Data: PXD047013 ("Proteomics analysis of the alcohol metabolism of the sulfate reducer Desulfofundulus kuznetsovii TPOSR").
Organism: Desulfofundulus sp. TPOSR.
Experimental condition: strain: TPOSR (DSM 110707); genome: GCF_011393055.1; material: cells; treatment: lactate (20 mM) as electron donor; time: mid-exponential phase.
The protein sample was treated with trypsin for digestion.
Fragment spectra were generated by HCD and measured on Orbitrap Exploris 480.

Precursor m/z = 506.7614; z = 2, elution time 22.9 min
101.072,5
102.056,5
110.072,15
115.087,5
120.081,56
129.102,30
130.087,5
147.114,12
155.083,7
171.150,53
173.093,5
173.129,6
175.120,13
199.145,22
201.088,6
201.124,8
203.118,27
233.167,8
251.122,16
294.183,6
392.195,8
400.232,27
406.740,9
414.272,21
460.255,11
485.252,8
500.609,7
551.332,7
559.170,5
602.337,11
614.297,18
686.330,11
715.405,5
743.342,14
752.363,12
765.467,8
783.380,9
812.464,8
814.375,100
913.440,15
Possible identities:
#1 VVAEEFYR - 0.99
Elemental formula: C47H69N11O14
Mass error: +5.6 ppm
Matched intensity: 51%
Measured neutral mass: 1011.508 Da
Labelled peaks: {"814.38": "y6", "120.08": "imm(F)", "171.15": "a2", "199.15": "b2", "614.30": "y4", "913.44": "y7", "743.34": "y5", "175.12": "y1", "485.25": "y3", "201.09": "internal-AE", "173.09": "internal-AE-CO", "102.06": "imm(E)"}